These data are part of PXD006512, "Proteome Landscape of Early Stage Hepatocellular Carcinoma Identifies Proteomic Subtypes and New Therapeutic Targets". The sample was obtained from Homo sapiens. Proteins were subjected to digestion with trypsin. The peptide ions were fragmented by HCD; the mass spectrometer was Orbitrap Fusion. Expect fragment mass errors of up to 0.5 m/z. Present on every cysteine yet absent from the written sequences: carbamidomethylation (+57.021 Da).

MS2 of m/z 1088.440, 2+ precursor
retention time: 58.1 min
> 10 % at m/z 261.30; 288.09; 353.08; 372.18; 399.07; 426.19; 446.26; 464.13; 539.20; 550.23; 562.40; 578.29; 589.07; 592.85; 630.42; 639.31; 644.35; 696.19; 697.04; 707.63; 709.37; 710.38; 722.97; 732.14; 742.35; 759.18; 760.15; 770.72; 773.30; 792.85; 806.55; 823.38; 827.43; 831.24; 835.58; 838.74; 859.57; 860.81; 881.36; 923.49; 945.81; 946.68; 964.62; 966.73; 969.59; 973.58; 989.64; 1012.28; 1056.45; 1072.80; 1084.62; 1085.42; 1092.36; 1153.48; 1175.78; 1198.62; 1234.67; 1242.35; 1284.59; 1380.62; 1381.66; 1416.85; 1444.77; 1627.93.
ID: GDDEEGECSIDYVEM[Oxidation]AVNK
Estimated confidence: firm, 99%
Modified residues: oxidation on M15
Chemical formula: C87H134N22O39S2
Species: Homo sapiens
Residues whose order the peaks leave open: G1-D3, E4-E7, S9-I10, V13-E14, M15-V17, N18-K19
Annotated peaks: [(261.30, "y2"), (288.09, "b3"), (578.29, "y5"), (722.97, "y12++"), (806.55, "y7"), (969.59, "y8"), (1084.62, "y9"), (1284.59, "y11"), (1444.77, "y12")]